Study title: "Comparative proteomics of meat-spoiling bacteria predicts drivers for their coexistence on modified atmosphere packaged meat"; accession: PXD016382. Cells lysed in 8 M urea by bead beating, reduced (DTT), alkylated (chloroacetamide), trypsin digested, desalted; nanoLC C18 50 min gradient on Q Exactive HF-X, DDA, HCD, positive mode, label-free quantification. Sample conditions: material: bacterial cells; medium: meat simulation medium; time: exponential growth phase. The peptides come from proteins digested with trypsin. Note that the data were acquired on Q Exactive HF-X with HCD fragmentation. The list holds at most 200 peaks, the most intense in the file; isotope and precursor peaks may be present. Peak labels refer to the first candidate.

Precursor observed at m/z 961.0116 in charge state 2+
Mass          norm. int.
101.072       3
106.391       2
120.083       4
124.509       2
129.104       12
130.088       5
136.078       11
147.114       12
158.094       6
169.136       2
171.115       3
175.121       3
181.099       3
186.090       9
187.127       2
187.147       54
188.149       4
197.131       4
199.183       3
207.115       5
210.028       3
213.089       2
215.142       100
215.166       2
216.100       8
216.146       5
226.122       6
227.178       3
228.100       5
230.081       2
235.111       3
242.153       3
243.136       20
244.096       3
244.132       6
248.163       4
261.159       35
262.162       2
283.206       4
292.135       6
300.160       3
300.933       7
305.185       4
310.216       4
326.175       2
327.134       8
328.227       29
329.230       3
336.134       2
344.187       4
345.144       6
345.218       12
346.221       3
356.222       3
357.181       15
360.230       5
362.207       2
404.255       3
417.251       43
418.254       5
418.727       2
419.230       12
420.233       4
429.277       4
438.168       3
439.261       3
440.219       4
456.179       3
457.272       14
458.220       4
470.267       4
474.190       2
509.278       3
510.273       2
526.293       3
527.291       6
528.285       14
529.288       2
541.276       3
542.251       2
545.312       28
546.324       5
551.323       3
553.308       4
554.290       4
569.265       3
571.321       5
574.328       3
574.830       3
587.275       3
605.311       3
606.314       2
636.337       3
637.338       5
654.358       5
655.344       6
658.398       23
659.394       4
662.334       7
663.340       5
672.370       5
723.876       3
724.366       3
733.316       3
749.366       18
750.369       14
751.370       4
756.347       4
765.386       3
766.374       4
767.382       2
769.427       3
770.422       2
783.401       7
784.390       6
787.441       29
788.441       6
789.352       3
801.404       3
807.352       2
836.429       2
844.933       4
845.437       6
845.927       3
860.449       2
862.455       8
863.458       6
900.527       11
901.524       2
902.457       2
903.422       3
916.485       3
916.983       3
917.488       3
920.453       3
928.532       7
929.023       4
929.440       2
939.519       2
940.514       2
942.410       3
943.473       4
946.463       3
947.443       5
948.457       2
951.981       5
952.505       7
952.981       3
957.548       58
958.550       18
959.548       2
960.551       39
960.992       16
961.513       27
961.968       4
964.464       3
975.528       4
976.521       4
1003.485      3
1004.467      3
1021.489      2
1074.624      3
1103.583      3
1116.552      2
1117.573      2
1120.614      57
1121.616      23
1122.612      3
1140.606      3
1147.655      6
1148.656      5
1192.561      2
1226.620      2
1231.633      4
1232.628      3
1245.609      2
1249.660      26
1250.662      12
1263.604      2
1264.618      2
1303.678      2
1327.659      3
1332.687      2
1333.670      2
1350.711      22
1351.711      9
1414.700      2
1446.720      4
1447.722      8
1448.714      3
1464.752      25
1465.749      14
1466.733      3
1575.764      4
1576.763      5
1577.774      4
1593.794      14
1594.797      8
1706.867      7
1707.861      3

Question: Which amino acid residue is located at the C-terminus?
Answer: Lysine (K)

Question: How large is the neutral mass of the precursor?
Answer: Mass (neutral) 1920.009 Da, computed as (m/z − 1.00728) × 2.

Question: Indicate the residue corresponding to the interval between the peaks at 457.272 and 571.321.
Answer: The residue mass of asparagine (N) is 114.043, which matches the gap of 114.049.

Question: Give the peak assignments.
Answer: [(147.114, "y1 +K"), (261.159, "y2 +N"), (360.230, "y3 +V"), (417.251, "y4 +G"), (545.312, "y5 +Q"), (658.398, "y6 +I"), (787.441, "y7 +E"), (900.527, "y8 +L"), (957.548, "y9 +G"), (1120.614, "y10 +Y"), (1249.660, "y11 +E"), (1350.711, "y12 +T"), (1464.752, "y13 +N"), (1593.794, "y14 +E"), (1706.867, "y15 +L"), (215.142, "b2 +TL"), (328.227, "b3 +L"), (457.272, "b4 +E"), (571.321, "b5 +N"), (672.370, "b6 +T"), (801.404, "b7 +E"), (1021.489, "b9 +YG"), (129.104, "y1-H2O"), (130.088, "y1-NH3"), (244.132, "y2-NH3"), (528.285, "y5-NH3"), (769.427, "y7-H2O"), (940.514, "y9-NH3"), (1103.583, "y10-NH3"), (1332.687, "y12-H2O"), (1333.670, "y12-NH3"), (1447.722, "y13-NH3"), (723.876, "y13-H2O++"), (724.366, "y13-NH3++"), (1576.763, "y14-NH3"), (844.933, "y15-H2O++"), (845.437, "y15-NH3++"), (197.131, "b2-H2O"), (310.216, "b3-H2O"), (439.261, "b4-H2O"), (553.308, "b5-H2O"), (554.290, "b5-NH3"), (654.358, "b6-H2O"), (655.344, "b6-NH3"), (783.401, "b7-H2O"), (784.390, "b7-NH3"), (946.463, "b8-H2O"), (947.443, "b8-NH3"), (1003.485, "b9-H2O"), (1004.467, "b9-NH3"), (1245.609, "b11-H2O"), (187.147, "a2"), (429.277, "a4"), (952.505, "precursor-NH3++"), (158.094, "internal-QG-CO"), (171.115, "internal-GL"), (186.090, "internal-QG"), (199.183, "internal-LL-CO"), (216.100, "internal-NT"), (227.178, "internal-LL"), (242.153, "internal-IQ"), (243.136, "internal-LE"), (244.096, "internal-EN"), (300.160, "internal-GLE"), (327.134, "internal-ENT-H2O"), (345.144, "internal-ENT"), (356.222, "internal-LLE"), (357.181, "internal-LEN"), (470.267, "internal-LLEN"), (474.190, "internal-ENTE"), (101.072, "Q immonium"), (136.078, "Y immonium"), (188.149, "a2 isotope"), (216.146, "b2 isotope"), (262.162, "y2 isotope"), (329.230, "b3 isotope"), (418.254, "y4 isotope"), (529.288, "y5-NH3 isotope"), (788.441, "y7 isotope"), (901.524, "y8 isotope"), (958.550, "y9 isotope"), (959.548, "y9 2nd isotope"), (1121.616, "y10 isotope"), (1122.612, "y10 2nd isotope"), (1250.662, "y11 isotope"), (1351.711, "y12 isotope"), (1448.714, "y13-NH3 isotope"), (1465.749, "y13 isotope"), (1577.774, "y14-NH3 isotope"), (1594.797, "y14 isotope"), (1707.861, "y15 isotope")]

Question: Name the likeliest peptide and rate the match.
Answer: TLLENTEYGLEIQGVNK
ID confidence: almost certain

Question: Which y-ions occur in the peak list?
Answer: y1, y2, y3, y4, y5, y6, y7, y8, y9, y10, y11, y12, y13, y14 and y15.

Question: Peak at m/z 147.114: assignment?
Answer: Ion y1 is the peak at m/z 147.114: the last residue (K), charge 1+.

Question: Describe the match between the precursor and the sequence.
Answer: The m/z should be 960.9993 in theory, so the error is +12.8 ppm.

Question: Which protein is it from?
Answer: Quaternary amine transport ATP-binding protein (KIJ07_03275, A0ABS7V251, Leuconostoc gelidum), residues 121 to 137; the same sequence is also encoded elsewhere (other genes: 1).